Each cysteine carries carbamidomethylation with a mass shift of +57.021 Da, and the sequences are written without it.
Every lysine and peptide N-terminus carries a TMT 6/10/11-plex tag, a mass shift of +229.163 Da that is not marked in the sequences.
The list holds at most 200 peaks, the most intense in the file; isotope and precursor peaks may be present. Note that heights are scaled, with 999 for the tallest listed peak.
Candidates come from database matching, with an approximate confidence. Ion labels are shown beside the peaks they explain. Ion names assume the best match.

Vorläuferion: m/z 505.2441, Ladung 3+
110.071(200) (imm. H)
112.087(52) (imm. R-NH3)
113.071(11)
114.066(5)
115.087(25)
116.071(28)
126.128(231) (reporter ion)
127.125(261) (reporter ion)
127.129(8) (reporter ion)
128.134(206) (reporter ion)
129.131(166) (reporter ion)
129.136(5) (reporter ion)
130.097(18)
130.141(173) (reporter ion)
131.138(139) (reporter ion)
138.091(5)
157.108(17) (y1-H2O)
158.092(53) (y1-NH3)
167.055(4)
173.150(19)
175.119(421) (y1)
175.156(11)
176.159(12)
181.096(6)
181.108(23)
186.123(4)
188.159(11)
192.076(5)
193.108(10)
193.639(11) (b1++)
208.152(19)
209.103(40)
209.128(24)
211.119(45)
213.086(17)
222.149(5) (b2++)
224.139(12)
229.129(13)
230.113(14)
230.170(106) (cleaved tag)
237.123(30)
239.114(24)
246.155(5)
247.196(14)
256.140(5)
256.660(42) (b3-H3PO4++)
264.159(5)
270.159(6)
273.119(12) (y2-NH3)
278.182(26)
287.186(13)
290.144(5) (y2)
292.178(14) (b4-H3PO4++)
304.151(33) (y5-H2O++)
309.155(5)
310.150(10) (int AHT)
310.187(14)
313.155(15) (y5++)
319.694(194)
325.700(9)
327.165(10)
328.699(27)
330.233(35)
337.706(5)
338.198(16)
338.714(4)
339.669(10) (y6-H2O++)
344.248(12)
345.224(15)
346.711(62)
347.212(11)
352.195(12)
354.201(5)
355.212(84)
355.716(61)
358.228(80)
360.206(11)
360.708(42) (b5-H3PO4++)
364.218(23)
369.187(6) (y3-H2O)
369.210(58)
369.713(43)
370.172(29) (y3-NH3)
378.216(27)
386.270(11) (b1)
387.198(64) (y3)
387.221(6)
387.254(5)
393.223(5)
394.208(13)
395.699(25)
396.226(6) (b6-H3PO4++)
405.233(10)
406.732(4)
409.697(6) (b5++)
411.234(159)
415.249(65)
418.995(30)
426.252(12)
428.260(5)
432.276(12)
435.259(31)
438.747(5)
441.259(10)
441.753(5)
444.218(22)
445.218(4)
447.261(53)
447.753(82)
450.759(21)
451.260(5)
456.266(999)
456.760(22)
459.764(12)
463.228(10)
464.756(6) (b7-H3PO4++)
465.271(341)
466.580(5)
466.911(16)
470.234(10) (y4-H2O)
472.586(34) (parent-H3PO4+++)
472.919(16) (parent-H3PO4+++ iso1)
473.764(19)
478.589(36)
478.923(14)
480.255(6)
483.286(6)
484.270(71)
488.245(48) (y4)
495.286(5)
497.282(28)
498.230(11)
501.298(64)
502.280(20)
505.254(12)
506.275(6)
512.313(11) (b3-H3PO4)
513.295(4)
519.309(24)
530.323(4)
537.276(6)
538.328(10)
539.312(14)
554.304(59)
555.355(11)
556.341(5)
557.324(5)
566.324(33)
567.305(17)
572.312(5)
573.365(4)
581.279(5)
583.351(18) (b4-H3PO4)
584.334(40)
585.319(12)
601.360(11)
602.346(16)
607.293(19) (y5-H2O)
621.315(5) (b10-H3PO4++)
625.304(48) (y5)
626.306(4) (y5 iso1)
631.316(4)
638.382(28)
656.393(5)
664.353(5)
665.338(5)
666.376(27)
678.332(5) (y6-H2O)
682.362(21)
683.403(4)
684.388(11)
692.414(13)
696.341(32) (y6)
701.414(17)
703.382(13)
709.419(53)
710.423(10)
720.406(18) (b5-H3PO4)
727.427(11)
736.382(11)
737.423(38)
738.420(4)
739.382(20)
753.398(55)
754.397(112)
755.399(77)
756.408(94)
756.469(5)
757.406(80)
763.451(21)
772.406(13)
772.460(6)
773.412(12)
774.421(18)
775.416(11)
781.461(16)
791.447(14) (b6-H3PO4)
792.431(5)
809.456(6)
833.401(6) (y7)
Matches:
- RGS[Phospho]AHAHTPDR 99%
Modifications: phosphorylation on S3
Molecular formula: C56[13C]4H98N22[15N]O21P
Calculated mass: 1512.7150 Da
Share of listed intensity explained: 36%
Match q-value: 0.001
Residues whose order the peaks leave open: S3-A4

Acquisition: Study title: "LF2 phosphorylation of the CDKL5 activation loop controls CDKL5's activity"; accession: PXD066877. The sample was prepared from Chlamydomonas reinhardtii. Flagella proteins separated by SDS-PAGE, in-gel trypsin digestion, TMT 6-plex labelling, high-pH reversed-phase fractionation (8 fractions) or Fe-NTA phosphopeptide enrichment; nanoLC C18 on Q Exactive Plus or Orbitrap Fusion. Conditions of this sample: method: TMT 6-plex, Q Exactive Plus. Digest: trypsin. Fragmentation | HCD.